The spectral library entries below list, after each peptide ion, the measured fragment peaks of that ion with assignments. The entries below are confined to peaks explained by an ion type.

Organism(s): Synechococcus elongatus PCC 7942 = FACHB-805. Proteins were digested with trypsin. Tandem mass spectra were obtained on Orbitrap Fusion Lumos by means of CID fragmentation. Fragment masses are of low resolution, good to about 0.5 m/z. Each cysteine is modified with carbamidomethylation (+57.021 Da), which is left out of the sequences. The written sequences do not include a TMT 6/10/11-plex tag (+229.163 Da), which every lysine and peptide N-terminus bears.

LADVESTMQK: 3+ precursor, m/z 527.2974
252.67 <5%> = y2^2
368.82 <4%> = y4^2
376.28 <37%> = y1
377.27 <4%> = y1 13C
379.32 <14%> = b5^2
412.34 <7%> = y5^2
413.88 <4%> = b6-H2O^2
464.35 <56%> = b7-H2O^2
473.35 <9%> = b7^2
487.32 <4%> = y2-NH3
504.36 <100%> = y2
505.34 <18%> = y2 13C
538.68 <9%> = b8^2
602.95 <6%> = b9^2
628.40 <6%> = b4
629.51 <2%> = b4 13C
635.41 <10%> = y3
636.37 <2%> = y3 13C
757.53 <9%> = b5
758.50 <2%> = b5 13C
826.50 <3%> = b6-H2O
844.45 <4%> = b6
845.50 <2%> = b6 13C
927.51 <15%> = b7-H2O
928.47 <5%> = b7-H2O 13C
945.50 <12%> = b7
946.47 <4%> = b7 13C
1076.57 <3%> = b8
1077.57 <1%> = b8 13C
Posterior probability: 99%

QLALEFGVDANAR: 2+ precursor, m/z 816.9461
358.24 <41%> = b1
431.20 <100%> = y4
432.25 <20%> = y4 13C
471.28 <45%> = b2
542.37 <51%> = b3
655.32 <46%> = b4
702.39 <31%> = y7
784.48 <73%> = b5
807.72 <75%> = prec-H2O^2
849.48 <37%> = y8
850.51 <22%> = y8 13C
978.47 <30%> = y9
988.42 <25%> = b7
1087.75 <20%> = b8
1091.58 <34%> = y10
1162.61 <39%> = y11
1202.65 <58%> = b9
1203.70 <33%> = b9 13C
1256.67 <34%> = b10-NH3
1275.70 <27%> = y12
Posterior probability: 99%

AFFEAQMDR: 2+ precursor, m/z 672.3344
273.26 <16%> = a1
301.19 <30%> = b1
404.21 <10%> = y3-NH3
420.38 <8%> = a2
421.28 <6%> = y3
448.33 <24%> = b2
449.39 <7%> = b2 13C
531.21 <4%> = y4-H2O
549.31 <7%> = y4
567.37 <8%> = a3
595.40 <31%> = b3
596.46 <7%> = b3 13C
620.38 <88%> = y5
621.39 <20%> = y5 13C
663.70 <25%> = prec-H2O^2
724.44 <100%> = b4
725.43 <34%> = b4 13C
749.37 <15%> = y6
750.38 <5%> = y6 13C
795.59 <26%> = b5
796.55 <10%> = b5 13C
895.63 <5%> = a6
896.52 <27%> = y7
897.45 <13%> = y7 13C
923.52 <38%> = b6
924.55 <17%> = b6 13C
1043.52 <42%> = y8
1044.54 <21%> = y8 13C
1054.66 <11%> = b7
1055.58 <7%> = b7 13C
1169.60 <90%> = b8
1170.61 <48%> = b8 13C
Posterior probability: 99%

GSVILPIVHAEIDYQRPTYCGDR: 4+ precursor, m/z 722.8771
573.70 <32%> = b9^2
586.44 <32%> = b4
587.47 <15%> = b4 13C
609.08 <42%> = b10^2
628.03 <67%> = y15^3
658.61 <84%> = y10^2
664.58 <18%> = b11-H2O^2
673.65 <16%> = b11^2
674.66 <26%> = b16^3
699.49 <69%> = b5
700.62 <39%> = b5 13C
772.70 <20%> = y12^2
787.49 <36%> = b13^2
837.12 <50%> = y13^2
872.72 <100%> = y14^2
905.83 <25%> = b22^3
909.77 <28%> = b7
910.79 <20%> = b7 13C
941.21 <95%> = y15^2
990.83 <40%> = y16^2
1008.72 <33%> = b8
1009.72 <21%> = b8 13C
1095.60 <20%> = y18^2
1182.87 <19%> = b19-H2O^2
Posterior probability: 99%

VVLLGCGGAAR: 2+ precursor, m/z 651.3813
301.19 <26%> = a1
329.22 <59%> = b1
400.37 <11%> = a2
414.33 <6%> = y5-NH3
428.30 <66%> = b2
429.37 <9%> = b2 13C
431.35 <10%> = y5
513.33 <8%> = a3
541.43 <98%> = b3
542.41 <21%> = b3 13C
591.36 <8%> = y6
626.48 <5%> = a4
631.32 <16%> = y7-NH3
642.62 <29%> = prec-H2O^2
654.54 <13%> = b4
655.47 <6%> = b4 13C
711.63 <12%> = b5
761.47 <67%> = y8
762.38 <16%> = y8 13C
871.59 <11%> = b6
874.50 <65%> = y9
875.58 <25%> = y9 13C
973.56 <100%> = y10
974.55 <44%> = y10 13C
985.62 <8%> = b8
1056.62 <18%> = b9
1057.75 <10%> = b9 13C
1127.69 <14%> = b10
1128.63 <8%> = b10 13C
Posterior probability: 99%